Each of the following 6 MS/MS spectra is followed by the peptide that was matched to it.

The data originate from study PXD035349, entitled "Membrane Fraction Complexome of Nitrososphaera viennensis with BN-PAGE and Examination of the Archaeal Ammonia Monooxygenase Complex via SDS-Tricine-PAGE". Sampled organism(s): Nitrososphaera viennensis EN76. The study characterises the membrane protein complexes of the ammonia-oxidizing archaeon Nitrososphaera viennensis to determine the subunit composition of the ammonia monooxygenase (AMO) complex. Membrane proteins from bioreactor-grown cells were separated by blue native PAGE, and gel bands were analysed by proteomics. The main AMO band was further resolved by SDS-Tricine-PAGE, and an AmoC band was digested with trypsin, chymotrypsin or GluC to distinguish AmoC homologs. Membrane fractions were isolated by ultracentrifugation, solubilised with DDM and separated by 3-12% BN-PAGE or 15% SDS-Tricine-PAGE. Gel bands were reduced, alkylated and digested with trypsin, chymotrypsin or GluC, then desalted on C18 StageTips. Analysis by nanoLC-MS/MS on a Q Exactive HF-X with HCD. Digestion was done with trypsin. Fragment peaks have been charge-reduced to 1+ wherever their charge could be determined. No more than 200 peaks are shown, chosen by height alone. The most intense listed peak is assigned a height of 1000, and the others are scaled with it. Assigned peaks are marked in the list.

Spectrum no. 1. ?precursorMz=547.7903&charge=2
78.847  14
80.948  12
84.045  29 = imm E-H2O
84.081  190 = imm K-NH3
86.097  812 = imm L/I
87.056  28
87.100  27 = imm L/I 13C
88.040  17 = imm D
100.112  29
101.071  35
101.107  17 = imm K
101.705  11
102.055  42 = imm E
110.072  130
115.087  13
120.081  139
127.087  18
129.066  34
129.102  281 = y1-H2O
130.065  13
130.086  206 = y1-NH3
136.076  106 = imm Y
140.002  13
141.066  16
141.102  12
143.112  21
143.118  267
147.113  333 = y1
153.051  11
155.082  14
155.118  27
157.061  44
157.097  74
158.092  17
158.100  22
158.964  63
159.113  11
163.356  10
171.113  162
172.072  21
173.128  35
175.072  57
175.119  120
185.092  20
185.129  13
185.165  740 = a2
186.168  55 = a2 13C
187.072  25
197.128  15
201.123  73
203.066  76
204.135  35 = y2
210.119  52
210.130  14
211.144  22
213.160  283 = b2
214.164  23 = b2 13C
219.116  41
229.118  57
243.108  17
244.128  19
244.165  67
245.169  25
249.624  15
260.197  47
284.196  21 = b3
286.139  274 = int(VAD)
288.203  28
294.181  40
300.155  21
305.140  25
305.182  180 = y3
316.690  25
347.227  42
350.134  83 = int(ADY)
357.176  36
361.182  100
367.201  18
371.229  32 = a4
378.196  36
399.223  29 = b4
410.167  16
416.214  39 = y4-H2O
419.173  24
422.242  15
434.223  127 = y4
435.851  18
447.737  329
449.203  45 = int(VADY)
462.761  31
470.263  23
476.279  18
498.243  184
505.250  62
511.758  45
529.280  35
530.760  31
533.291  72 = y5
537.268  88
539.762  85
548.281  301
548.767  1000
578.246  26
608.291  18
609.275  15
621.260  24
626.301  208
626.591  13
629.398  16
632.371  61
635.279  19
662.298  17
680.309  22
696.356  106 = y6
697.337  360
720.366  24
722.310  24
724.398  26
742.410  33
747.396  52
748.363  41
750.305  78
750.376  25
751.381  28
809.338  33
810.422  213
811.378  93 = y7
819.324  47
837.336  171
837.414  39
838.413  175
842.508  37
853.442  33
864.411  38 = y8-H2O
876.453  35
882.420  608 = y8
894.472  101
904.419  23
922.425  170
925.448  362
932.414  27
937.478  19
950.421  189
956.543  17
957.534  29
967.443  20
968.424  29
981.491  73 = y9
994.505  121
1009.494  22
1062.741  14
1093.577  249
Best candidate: LVADYVETGK (0.99)
Precursor error: +0.5 ppm; Residues whose order the peaks leave open: none

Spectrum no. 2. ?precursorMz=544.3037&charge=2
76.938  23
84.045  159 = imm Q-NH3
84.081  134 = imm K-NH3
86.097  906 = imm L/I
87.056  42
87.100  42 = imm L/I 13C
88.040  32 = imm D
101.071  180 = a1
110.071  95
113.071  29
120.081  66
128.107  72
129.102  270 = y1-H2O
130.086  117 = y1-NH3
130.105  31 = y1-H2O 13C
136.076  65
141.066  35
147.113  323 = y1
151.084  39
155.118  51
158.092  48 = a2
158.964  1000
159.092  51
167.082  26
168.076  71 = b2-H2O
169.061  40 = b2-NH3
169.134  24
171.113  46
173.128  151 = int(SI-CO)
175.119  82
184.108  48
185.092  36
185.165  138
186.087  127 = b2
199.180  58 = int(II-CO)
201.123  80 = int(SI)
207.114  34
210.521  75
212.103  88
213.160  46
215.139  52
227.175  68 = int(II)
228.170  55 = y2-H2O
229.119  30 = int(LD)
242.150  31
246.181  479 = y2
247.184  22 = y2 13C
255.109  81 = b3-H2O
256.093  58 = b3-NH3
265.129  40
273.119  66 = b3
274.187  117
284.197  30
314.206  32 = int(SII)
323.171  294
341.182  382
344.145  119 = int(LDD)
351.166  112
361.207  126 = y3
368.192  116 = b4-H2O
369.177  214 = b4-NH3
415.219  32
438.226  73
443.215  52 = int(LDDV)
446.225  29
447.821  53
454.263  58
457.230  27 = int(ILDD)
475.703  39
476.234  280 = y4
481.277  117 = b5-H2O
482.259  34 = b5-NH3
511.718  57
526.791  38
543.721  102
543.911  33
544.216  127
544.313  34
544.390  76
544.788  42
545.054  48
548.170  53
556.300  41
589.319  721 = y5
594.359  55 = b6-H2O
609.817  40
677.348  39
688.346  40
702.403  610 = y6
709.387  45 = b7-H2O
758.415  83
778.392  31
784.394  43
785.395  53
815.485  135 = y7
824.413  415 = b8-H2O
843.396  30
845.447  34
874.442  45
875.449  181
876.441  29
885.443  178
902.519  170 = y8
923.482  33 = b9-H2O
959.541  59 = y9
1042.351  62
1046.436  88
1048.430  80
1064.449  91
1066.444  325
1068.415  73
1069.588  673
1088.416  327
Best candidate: QGSIILDDVK (0.99)
Precursor error: +0.7 ppm; Residues whose order the peaks leave open: none

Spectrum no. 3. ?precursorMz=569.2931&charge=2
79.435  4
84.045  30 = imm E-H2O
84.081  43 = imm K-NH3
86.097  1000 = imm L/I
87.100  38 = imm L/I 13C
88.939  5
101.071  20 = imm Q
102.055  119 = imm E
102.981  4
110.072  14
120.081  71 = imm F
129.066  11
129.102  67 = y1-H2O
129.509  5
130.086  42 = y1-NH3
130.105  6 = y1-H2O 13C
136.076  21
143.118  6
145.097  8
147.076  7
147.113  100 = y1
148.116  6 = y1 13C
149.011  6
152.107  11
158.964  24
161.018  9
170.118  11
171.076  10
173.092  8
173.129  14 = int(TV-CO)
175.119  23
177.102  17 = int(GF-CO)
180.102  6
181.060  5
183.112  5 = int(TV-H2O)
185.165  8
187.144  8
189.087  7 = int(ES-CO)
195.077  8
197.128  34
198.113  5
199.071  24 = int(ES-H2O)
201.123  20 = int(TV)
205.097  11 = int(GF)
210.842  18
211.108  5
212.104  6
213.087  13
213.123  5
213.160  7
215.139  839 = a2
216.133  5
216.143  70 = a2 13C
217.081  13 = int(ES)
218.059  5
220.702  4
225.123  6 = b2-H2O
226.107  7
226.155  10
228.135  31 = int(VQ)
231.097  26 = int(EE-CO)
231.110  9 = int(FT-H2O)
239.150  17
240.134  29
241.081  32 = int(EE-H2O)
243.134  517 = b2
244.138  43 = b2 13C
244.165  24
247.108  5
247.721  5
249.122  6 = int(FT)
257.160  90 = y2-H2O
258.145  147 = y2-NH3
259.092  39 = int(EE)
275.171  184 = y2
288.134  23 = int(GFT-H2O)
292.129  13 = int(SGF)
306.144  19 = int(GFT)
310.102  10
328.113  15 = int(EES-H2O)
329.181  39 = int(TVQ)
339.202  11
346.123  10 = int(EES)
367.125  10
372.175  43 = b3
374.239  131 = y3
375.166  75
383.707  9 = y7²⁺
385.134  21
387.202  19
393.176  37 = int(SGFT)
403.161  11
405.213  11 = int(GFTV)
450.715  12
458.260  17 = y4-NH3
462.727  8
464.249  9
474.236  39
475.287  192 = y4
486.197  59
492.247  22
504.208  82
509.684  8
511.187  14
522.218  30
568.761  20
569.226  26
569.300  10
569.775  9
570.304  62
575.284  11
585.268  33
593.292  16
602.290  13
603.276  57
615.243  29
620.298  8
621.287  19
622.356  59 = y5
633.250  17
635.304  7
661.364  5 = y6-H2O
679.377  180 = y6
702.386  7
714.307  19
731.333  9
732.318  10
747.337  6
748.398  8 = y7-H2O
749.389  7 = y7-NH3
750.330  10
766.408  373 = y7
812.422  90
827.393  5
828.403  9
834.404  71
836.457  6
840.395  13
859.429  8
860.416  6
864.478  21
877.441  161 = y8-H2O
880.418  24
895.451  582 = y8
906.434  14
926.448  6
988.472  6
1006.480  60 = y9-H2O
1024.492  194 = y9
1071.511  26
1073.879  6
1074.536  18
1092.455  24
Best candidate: LEESGFTVQK (0.99)
Precursor error: +0.3 ppm; Residues whose order the peaks leave open: none

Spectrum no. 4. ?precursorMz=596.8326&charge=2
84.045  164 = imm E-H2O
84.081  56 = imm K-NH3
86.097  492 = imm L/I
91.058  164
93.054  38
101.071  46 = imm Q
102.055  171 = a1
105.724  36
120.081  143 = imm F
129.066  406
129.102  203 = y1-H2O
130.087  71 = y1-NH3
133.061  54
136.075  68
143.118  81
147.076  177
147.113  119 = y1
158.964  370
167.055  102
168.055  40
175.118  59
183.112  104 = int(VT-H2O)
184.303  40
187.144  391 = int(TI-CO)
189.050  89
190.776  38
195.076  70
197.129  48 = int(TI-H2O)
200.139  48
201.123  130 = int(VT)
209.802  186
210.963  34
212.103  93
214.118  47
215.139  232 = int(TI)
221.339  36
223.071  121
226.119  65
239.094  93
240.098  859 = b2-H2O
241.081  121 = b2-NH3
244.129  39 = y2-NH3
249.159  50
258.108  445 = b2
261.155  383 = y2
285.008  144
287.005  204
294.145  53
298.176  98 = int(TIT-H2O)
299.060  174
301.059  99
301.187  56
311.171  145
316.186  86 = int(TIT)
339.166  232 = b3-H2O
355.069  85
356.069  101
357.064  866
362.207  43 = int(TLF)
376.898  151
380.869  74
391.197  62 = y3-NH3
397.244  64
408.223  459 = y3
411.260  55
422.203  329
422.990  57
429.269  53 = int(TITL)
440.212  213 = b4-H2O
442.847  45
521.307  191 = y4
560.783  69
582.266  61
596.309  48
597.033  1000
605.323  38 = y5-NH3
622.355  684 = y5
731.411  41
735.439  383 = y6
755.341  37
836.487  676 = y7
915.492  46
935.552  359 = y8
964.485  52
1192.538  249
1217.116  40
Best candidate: EQVTITLFNK (0.99)
Precursor error: +0.6 ppm; Residues whose order the peaks leave open: E1-Q2

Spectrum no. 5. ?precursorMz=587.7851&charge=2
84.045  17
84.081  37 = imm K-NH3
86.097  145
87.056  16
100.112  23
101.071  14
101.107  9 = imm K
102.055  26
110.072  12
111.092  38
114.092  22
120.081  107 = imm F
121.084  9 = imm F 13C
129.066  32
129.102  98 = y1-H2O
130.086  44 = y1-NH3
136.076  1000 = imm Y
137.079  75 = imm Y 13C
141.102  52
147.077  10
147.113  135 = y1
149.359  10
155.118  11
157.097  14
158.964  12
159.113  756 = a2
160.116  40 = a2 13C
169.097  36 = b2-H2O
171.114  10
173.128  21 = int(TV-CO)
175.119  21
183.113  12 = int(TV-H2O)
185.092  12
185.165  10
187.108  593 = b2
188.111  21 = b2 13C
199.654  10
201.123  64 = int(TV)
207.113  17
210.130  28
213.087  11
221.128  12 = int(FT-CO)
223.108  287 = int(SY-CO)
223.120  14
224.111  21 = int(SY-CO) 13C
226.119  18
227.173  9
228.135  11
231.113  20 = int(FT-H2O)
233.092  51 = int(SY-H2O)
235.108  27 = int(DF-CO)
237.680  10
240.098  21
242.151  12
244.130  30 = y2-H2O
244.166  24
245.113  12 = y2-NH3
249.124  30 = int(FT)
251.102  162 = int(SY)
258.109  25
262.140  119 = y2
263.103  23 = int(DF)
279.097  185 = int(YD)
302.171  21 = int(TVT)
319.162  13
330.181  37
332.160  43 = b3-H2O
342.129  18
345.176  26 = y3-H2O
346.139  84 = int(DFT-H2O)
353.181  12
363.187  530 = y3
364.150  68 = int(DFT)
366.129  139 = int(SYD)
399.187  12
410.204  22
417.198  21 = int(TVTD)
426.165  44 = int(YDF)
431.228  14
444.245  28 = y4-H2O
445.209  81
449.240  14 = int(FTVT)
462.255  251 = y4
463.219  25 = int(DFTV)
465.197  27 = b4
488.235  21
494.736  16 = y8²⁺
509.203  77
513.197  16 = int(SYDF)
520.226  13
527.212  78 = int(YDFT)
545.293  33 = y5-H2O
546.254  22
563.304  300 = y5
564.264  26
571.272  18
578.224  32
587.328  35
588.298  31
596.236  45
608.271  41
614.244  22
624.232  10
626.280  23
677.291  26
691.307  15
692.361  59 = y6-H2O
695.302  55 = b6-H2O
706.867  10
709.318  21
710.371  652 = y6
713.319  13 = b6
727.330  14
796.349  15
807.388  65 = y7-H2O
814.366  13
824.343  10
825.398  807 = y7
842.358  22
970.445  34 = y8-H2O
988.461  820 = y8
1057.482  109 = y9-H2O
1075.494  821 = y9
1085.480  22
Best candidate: VSYDFTVTDK (0.99)
Precursor error: +0.2 ppm; Residues whose order the peaks leave open: none

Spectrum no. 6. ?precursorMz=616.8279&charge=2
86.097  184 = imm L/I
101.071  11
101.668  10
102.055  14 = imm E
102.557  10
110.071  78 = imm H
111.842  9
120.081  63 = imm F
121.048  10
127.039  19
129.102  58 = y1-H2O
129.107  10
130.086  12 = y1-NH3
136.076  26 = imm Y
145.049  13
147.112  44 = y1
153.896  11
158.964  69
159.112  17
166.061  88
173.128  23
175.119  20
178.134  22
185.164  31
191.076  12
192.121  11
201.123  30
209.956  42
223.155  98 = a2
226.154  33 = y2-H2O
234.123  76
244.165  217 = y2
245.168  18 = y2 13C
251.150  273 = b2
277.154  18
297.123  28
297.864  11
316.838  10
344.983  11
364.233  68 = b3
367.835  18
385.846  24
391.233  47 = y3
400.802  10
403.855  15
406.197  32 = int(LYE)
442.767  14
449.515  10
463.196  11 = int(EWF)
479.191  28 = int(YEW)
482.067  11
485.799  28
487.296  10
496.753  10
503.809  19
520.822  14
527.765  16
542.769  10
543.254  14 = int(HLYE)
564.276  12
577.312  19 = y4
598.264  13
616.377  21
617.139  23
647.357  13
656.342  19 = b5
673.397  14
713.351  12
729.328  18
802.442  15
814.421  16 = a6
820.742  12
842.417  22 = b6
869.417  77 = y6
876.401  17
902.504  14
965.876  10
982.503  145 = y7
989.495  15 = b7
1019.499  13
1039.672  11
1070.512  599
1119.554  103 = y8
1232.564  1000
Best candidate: LHLYEWFPK (0.99)
Precursor error: +1.8 ppm; Residues whose order the peaks leave open: Y4-E5